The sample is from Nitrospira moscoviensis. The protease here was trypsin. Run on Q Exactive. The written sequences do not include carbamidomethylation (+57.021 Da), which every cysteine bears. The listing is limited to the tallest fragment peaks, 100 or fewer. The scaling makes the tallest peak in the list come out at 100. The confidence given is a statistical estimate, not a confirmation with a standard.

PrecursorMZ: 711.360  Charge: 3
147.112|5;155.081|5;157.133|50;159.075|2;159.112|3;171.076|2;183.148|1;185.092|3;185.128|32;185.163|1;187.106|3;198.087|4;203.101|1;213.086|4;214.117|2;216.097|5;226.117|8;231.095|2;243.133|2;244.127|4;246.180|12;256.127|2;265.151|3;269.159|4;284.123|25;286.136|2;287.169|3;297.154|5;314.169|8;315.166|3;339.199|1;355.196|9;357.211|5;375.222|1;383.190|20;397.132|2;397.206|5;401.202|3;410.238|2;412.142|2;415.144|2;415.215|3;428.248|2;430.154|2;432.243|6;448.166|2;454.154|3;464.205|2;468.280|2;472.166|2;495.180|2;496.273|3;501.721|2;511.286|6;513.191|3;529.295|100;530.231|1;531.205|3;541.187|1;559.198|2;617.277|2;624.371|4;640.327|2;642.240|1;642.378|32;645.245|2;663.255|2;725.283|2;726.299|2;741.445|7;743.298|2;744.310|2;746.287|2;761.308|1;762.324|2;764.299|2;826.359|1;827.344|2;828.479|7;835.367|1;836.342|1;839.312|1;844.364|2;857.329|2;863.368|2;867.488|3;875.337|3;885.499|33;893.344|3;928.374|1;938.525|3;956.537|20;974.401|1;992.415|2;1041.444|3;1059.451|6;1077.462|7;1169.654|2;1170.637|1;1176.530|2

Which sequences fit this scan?
AIETN[Deamidated]SGSTTGGVAGSVLPGEVK (0.95)

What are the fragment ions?
| m/z | ion |
|---|---|
| 147.112 | y1 |
| 155.081 | internal-PG |
| 157.133 | a2 |
| 159.075 | internal-TG |
| 159.112 | internal-SV-CO |
| 185.092 | internal-TT-H2O |
| 185.128 | b2 |
| 187.106 | internal-SV |
| 198.087 | internal-TGG-H2O |
| 203.101 | internal-TT |
| 213.086 | internal-ET-H2O |
| 214.117 | internal-GGV |
| 216.097 | internal-TGG |
| 226.117 | internal-GSV-H2O |
| 231.095 | internal-ET |
| 243.133 | internal-IE |
| 244.127 | internal-GSV |
| 246.180 | y2 |
| 265.151 | y5^2+ |
| 284.123 | internal-PGE |
| 286.136 | internal-GEV |
| 314.169 | b3 |
| 315.166 | internal-TGGV |
| 357.211 | y3-H2O |
| 375.222 | y3 |
| 383.190 | internal-PGEV |
| 397.206 | b4-H2O |
| 415.215 | b4 |
| 432.243 | y4 |
| 511.286 | y5-H2O |
| 529.295 | y5 |
| 617.277 | b6 |
| 624.371 | y6-H2O |
| 642.378 | y6 |
| 741.445 | y7 |
| 828.479 | y8 |
| 844.364 | b9-H2O |
| 867.488 | y9-H2O |
| 885.499 | y9 |
| 938.525 | y10-H2O |
| 956.537 | y10 |
| 1059.451 | b12-H2O |
| 1077.462 | b12 |
| 1169.654 | y13 |
| 1176.530 | b13 |

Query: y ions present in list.
y1, y2, y3, y4, y5, y6, y7, y8, y9, y10 and y13.

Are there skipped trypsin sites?
Zero missed sites.

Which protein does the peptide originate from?
Uncharacterized protein (NITMOv2_1768, A0A0K2GB67), residues 177 to 199.

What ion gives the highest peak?
At m/z 529.295 the ion is y5, which denotes the last 5 residues (PGEVK), charge 1+.